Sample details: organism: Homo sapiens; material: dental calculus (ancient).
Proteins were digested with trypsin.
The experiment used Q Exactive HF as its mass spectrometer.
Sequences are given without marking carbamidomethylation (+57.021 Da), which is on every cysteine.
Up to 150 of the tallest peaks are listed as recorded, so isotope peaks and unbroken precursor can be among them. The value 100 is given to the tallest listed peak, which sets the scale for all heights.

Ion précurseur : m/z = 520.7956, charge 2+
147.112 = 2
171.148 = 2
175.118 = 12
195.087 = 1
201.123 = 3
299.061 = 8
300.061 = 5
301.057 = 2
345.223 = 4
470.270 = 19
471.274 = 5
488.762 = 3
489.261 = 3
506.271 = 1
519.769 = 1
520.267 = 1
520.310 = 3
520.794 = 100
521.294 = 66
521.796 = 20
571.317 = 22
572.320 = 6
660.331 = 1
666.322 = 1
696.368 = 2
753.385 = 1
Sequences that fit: {"VAWIQ[Deamidated]PGIR": "unlikely, 30%"}
Neutral mass: 1039.577 Da
Peak assignments: 520.794 parent²⁺ | 521.294 parent²⁺ 13C | 571.317 y5 | 521.796 parent²⁺ 13C2 | 470.270 b4 | 175.118 y1 | 572.320 y5 13C | 471.274 b4 13C | 345.223 y3 | 696.368 b6 | 753.385 b7